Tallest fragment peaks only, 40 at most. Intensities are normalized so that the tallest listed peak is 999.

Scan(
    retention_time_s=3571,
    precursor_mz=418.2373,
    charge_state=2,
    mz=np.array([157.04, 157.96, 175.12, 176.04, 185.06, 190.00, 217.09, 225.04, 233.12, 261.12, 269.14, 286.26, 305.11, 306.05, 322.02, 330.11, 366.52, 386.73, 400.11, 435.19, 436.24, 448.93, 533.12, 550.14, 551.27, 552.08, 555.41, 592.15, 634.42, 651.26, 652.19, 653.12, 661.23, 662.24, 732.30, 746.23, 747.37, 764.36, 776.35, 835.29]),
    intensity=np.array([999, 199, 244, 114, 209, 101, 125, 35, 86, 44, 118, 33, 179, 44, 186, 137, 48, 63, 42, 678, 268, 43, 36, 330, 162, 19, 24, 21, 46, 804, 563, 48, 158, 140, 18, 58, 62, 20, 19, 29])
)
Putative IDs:
#1 ALTDLFR (firm)
Elemental formula: C38H62N10O11 | Error: +0.1 ppm | Cleavages seen: 6 of 6 | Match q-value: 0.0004 | Residues the ladder does not order: none
Annotated peaks: 175.12: y(1), 322.02: y(2), 435.19: y(3), 550.14: y(4), 651.26: y(5), 764.36: y(6), 185.06: b(2), 286.26: b(3), 661.23: b(6), 305.11: y(2)-NH3, 533.12: y(4)-NH3, 746.23: y(6)-H2O, 747.37: y(6)-NH3, 157.04: a(2) or y(1)-H2O, 436.24: y(3) isotope, 551.27: y(4) isotope

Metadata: The material is from Xenopus laevis. Experimental condition: material: egg extract; extract: biotinylated H3.3 N-terminal tail peptide pull-down, streptavidin beads. Enzyme used for proteolysis: trypsin. Fragmentation: HCD; instrument: Orbitrap Fusion. Expect fragment mass errors of up to 0.5 m/z.